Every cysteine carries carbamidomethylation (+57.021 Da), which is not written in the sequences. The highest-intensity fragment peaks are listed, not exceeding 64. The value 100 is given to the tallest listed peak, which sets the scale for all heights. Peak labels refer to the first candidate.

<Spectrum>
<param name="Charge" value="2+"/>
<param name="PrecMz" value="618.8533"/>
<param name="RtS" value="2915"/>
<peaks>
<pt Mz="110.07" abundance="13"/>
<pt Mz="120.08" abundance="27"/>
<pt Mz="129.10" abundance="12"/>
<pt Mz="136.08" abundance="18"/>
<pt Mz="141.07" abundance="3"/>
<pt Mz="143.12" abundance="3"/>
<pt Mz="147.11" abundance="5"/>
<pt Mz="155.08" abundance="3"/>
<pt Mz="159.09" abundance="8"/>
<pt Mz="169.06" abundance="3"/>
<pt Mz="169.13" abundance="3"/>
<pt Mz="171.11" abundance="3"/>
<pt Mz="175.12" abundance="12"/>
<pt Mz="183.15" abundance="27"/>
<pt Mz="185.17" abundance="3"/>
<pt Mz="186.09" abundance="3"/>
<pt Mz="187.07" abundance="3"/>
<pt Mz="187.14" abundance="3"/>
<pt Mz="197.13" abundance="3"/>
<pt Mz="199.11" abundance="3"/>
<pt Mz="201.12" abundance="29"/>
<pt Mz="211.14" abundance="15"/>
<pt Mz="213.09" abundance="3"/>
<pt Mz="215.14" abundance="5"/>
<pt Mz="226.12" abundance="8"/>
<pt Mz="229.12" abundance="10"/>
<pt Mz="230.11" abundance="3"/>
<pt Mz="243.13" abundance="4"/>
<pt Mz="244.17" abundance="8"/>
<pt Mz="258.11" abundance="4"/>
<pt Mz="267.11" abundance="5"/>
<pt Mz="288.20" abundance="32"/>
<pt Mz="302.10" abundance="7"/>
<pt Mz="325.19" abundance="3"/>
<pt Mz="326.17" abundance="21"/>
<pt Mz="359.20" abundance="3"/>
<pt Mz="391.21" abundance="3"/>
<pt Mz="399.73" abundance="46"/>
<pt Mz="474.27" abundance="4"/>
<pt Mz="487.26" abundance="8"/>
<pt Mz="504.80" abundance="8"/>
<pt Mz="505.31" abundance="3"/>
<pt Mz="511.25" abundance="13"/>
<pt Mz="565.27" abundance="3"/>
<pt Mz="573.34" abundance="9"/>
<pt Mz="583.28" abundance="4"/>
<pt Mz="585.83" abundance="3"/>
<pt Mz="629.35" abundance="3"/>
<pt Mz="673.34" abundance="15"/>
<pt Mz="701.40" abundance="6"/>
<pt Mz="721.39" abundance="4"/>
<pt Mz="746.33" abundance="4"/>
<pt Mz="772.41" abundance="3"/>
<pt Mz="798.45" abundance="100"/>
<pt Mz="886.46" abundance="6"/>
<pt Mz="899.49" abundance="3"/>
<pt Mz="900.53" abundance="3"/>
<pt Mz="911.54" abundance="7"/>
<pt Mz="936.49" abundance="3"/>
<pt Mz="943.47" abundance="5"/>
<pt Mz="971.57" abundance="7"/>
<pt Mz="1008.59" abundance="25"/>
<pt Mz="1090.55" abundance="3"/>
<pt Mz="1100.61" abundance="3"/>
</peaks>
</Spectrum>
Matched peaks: 175.12 (y1 +R); 288.20 (y2 +I); 474.27 (y4 +AD); 573.34 (y5 +V); 701.40 (y6 +Q); 798.45 (y7 +P); 399.73 (y7^2); 911.54 (y8 +L); 1008.59 (y9 +P); 504.80 (y9^2); 229.12 (b2 +DL); 326.17 (b3 +P); 391.21 (y7-NH3^2); 201.12 (a2); 143.12 (int VA-CO); 171.11 (int VA); 183.15 (int LP-CO); 187.07 (int AD); 211.14 (int LP); 226.12 (int PQ); 325.19 (int PQV); 511.25 (int PQVAD)
Top hit: DLPLPQVADIR, high
Calculated mass: 1235.6874 Da; Precursor error: +3.8 ppm; Intensity explained: 63%; Bond coverage: 8 of 10; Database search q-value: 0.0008; Measured neutral mass: 1235.692 Da

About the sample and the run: Digested with trypsin. Run on Orbitrap Fusion Lumos, fragmented with HCD.